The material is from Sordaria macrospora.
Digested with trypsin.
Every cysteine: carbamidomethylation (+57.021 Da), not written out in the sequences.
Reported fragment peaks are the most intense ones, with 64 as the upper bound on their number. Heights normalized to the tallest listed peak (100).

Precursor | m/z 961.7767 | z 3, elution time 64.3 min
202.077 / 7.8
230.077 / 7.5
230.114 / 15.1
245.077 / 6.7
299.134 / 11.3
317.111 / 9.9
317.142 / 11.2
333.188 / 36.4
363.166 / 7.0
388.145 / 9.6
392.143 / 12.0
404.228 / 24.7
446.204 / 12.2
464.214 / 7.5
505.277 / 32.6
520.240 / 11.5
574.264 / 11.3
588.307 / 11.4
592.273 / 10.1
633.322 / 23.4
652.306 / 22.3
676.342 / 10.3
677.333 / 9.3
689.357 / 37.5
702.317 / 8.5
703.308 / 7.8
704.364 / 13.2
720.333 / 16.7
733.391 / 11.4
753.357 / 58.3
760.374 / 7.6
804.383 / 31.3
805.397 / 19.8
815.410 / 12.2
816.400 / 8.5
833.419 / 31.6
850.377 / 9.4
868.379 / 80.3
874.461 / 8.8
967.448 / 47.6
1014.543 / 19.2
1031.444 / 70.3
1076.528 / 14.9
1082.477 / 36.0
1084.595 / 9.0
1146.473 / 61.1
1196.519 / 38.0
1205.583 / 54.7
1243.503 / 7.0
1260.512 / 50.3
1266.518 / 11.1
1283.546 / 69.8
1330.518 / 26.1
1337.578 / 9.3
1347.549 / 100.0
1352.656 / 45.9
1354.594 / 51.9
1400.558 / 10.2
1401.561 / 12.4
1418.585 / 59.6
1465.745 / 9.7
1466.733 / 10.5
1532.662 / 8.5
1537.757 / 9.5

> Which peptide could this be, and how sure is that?
TGASFQQLKDEFLASNDYDTM[Oxidation]TAGTR [0.99]

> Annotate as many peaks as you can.
ion	m/z
y3	333.188
y4	404.228
y5	505.277
y6	652.306
y7	753.357
y8	868.379
y9	1031.444
y10	1146.473
y11	1260.512
y12	1347.549
y13	1418.585
y19^2	1082.477
b3	230.114
b4	317.142
b5	464.214
b6	592.273
b7	720.333
b8	833.419
b10	1076.528
b11	1205.583
b12	1352.656
b13	1465.745
y6-CH4SO	588.307
y7-CH4SO	689.357
y8-CH4SO	804.383
y8-H2O	850.377
y9-CH4SO	967.448
y11-CH4SO	1196.519
y11-NH3	1243.503
y12-CH4SO	1283.546
y12-NH3	1330.518
y13-H2O	1400.558
y13-NH3	1401.561
y24-NH3^2	1354.594
b4-H2O	299.134
b5-H2O	446.204
b6-H2O	574.264
b7-H2O	702.317
b7-NH3	703.308
b8-H2O	815.410
b8-NH3	816.400
b14-NH3^2	760.374
internal ND	230.077
internal DE	245.077
internal SND	317.111
internal SFQ	363.166
internal ASND	388.145
internal DEF	392.143
internal KDEF	520.240